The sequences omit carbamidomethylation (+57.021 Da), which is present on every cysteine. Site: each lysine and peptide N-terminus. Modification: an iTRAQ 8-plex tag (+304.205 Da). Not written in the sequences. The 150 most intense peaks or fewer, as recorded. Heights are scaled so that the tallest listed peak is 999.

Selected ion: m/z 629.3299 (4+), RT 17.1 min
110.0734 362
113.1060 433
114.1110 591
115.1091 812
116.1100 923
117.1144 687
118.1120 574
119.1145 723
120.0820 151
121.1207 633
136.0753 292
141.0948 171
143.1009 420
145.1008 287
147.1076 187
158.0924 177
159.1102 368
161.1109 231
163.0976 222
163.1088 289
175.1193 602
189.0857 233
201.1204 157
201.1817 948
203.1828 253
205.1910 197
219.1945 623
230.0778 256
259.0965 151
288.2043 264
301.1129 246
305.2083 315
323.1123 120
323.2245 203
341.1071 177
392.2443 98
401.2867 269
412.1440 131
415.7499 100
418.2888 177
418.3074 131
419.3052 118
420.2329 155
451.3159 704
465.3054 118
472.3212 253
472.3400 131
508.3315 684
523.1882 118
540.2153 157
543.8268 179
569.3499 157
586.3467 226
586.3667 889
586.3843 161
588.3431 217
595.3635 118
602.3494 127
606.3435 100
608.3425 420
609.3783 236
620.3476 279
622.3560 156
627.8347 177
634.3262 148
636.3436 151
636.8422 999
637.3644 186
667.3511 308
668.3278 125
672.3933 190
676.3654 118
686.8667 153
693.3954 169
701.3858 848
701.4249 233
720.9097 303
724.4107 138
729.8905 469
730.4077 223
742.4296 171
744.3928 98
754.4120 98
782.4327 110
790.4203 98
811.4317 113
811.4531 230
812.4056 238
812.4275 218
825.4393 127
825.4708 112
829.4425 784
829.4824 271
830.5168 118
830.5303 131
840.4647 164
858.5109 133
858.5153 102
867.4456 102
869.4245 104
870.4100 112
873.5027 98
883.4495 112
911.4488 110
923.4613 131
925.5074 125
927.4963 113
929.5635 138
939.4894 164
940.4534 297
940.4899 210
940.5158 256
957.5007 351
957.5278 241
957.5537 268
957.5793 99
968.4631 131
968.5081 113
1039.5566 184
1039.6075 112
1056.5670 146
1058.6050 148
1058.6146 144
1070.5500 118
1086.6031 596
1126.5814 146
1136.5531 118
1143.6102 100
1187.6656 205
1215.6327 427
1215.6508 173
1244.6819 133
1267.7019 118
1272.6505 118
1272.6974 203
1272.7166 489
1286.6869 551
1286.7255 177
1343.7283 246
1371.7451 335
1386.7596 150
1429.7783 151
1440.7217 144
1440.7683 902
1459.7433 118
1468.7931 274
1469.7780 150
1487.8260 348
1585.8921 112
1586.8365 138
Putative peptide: SGRPGVVEEGVSVQQN[+0.9840]NALLR
Confidence: 95%
Could also be: nothing close
Modified residues: deamidation on N16
Calculated mass: 2513.3505 Da
Intensity explained: 47%
Protein match: Btz domain-containing protein (Ahy_A07g037368, A0A445CIL1)
Precursor neutral mass: 2513.290 Da
Identified fragments: 175.1193 -> y1 +R; 288.2043 -> y2 +L; 401.2867 -> y3 +L; 472.3212 -> y4 +A; 586.3667 -> y5 +N; 701.3858 -> y6 +N[+0.9840]; 829.4425 -> y7 +Q; 957.5007 -> y8 +Q; 1056.5670 -> y9 +V; 1143.6102 -> y10 +S; 392.2443 -> b1 +S; 858.5109 -> b6; 957.5537 -> b7 +V; 1086.6031 -> b8 +E; 543.8268 -> b8^2+; 1215.6508 -> b9 +E; 608.3425 -> b9^2+; 1272.6974 -> b10 +G; 636.8422 -> b10^2+; 1371.7451 -> b11 +V; 729.8905 -> b12^2+ +S; 158.0924 -> y1-NH3; 569.3499 -> y5-NH3; 812.4275 -> y7-NH3; 940.4899 -> y8-NH3; 1039.5566 -> y9-NH3; 1126.5814 -> y10-NH3; 869.4245 -> y16-H2O^2+; 588.3431 -> b3-NH3; 742.4296 -> b5-NH3; 840.4647 -> b6-H2O; 940.5158 -> b7-NH3; 1440.7683 -> b12-H2O; 720.9097 -> b12-H2O^2+; 830.5168 -> a6; 1058.6146 -> a8; 1187.6656 -> a9; 1244.6819 -> a10; 301.1129 -> internal N[+0.9840]NA; 305.2083 -> tag ion; 113.1060 -> tag reporter; 114.1110 -> tag reporter; 115.1091 -> tag reporter; 116.1100 -> tag reporter; 117.1144 -> tag reporter; 118.1120 -> tag reporter; 119.1145 -> tag reporter; 121.1207 -> tag reporter

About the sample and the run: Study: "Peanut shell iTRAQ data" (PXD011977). Species: Arachis hypogaea. Sample details: run type: fraction series; material: shell; extract: high-pH reversed-phase peptide fraction; itraq channels: mixed treatment conditions. Proteins were cut into peptides with trypsin. Instrument | TripleTOF 5600.